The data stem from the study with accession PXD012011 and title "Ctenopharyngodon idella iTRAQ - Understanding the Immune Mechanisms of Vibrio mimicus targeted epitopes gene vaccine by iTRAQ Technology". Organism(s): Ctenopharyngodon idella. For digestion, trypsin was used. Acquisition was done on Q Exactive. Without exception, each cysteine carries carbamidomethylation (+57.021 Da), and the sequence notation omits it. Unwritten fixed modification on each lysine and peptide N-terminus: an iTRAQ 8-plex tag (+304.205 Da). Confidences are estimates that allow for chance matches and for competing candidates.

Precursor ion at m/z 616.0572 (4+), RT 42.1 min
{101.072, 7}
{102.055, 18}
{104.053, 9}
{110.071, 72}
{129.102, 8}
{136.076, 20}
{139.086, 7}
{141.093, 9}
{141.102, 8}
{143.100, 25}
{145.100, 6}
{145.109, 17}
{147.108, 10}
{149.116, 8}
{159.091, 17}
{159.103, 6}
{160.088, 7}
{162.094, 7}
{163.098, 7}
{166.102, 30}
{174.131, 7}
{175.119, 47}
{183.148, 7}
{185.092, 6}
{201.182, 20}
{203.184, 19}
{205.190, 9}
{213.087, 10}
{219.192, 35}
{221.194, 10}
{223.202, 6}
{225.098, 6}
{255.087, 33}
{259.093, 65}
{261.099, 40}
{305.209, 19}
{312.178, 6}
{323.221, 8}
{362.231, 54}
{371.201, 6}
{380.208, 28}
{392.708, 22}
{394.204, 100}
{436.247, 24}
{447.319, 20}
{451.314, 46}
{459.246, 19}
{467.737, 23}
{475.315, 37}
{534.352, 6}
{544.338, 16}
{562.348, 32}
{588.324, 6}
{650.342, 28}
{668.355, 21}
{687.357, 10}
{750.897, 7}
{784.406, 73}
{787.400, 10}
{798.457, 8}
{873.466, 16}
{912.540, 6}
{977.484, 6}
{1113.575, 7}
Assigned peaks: [(784.406, "y6"), (110.071, "imm H"), (362.231, "b1"), (175.119, "y1"), (475.315, "b2"), (562.348, "b3"), (392.708, "y6^2"), (447.319, "a2"), (459.246, "y3"), (102.055, "imm E"), (544.338, "b3-18"), (687.357, "y5"), (104.053, "imm M"), (1113.575, "y9"), (534.352, "a3"), (312.178, "y2")]
ID: GLSPDGGNTNMESIPLDFHR
ID confidence: 0.90
Backbone bonds with an ion: 9 of 19
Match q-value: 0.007
Protein: Serpin D1 (serpinD1, A0A4D6D1P5)
Precursor neutral mass: 2460.200 Da
Order not shown by the fragments: P4-M11, E12-I14, L16-D17